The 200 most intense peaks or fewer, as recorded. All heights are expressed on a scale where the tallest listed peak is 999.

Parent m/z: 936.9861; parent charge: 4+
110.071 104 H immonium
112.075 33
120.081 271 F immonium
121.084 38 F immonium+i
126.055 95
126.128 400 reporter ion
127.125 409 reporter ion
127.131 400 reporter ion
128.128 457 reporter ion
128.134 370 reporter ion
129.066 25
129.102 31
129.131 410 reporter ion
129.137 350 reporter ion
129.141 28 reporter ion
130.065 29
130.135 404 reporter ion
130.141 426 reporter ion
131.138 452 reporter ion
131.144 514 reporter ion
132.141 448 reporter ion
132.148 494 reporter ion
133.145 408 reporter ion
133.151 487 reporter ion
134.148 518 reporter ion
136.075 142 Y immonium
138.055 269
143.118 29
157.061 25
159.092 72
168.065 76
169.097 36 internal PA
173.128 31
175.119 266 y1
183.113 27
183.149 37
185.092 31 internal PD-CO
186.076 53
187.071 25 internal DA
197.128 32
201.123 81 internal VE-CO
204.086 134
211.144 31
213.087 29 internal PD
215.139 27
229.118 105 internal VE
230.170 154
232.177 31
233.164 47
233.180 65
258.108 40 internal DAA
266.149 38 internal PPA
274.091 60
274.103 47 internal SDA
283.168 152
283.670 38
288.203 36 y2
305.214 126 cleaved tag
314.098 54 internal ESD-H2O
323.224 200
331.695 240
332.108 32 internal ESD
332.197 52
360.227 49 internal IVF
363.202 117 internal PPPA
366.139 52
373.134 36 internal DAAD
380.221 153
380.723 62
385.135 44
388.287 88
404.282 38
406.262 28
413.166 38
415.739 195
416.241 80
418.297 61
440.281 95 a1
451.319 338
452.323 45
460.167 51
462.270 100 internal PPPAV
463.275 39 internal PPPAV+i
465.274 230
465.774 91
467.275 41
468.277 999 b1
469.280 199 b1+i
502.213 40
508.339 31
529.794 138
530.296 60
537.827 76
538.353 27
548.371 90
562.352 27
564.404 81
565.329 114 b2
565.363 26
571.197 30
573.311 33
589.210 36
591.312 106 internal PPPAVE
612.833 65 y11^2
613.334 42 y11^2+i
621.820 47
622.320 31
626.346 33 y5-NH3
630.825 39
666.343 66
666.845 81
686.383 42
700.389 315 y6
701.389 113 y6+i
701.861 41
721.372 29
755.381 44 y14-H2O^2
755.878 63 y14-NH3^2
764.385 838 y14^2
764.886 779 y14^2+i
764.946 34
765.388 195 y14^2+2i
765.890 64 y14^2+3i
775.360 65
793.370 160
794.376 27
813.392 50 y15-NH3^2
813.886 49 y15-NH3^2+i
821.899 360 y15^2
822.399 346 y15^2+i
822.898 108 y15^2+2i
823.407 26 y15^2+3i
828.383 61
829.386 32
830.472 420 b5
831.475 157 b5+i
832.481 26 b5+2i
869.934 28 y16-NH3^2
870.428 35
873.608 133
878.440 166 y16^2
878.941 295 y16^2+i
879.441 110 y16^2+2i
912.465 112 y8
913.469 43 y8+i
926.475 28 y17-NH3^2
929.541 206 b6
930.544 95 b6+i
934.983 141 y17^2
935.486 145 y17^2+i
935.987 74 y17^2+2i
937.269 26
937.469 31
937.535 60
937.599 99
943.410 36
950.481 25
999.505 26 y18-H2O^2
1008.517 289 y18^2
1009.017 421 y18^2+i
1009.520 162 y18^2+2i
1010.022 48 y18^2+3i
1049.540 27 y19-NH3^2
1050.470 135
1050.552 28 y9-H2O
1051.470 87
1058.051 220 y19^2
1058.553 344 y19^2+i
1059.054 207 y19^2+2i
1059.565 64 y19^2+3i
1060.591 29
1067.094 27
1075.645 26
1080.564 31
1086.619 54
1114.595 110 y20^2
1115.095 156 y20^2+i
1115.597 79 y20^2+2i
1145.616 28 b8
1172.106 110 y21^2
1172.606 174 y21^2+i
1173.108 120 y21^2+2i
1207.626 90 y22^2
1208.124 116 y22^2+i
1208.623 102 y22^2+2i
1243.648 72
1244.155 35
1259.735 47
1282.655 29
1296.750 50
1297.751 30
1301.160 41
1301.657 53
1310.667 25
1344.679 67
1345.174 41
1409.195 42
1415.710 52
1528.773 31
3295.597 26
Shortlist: {"[TMTpro]-YPPPAVESDAADIVFLIDSSEGVRPDGFAHIR": "99%"}
Intensity explained: 74%
Bonds covered: 19 of 31
Organism: Homo sapiens

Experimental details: In terms of species, the sample is from Homo sapiens. enzyme=trypsin. Which instrument and fragmentation? Orbitrap Exploris 480 and HCD.